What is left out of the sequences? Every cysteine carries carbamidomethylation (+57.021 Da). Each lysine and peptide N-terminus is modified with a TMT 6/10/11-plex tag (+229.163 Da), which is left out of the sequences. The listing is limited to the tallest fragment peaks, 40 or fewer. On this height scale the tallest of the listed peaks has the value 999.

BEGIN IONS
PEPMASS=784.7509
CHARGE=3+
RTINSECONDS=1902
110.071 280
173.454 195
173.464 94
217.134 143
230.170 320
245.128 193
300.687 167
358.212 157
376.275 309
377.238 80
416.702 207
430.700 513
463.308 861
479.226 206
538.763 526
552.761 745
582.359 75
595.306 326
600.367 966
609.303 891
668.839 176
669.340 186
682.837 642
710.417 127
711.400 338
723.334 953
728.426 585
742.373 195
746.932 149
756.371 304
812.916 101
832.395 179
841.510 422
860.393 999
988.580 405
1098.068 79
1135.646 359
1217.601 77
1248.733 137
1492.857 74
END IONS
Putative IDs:
  FCADHPFLFFIQHSK (0.99)
Monoisotopic mass: 2351.2291 Da
Error: +0.8 ppm
Share of listed intensity explained: 86%
Backbone bonds with an ion: 12 of 14
Protein match: Serpin B6 (SERPINB6, P35237)
Taxon: Homo sapiens
Residues whose order the peaks leave open: C2-D4
Peaks accounted for: Imm-H 110.071; int. PF-CO 217.134; tag ion 230.170; int. PF 245.128; y3(2+) 300.687; int. PFL 358.212; y1 376.275; b1 377.238; b5(2+) 430.700; y2 463.308; b6(2+) 479.226; b7(2+) 552.761; y3-H2O 582.359; y3 600.367; b8(2+) 609.303; b9(2+) 682.837; y4-H2O 710.417; y4-NH3 711.400; b4 723.334; y4 728.426; y10(2+) 746.932; b10(2+) 756.371; b11(2+) 812.916; a5 832.395; y5 841.510; b5 860.393; y6 988.580; y7 1135.646; b8 1217.601; y8 1248.733; y10 1492.857

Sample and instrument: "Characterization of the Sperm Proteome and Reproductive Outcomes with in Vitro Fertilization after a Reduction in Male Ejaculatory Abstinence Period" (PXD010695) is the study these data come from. Biological source: Homo sapiens. The peptides come from proteins digested with trypsin. Instrument = Orbitrap Fusion; fragmentation = HCD.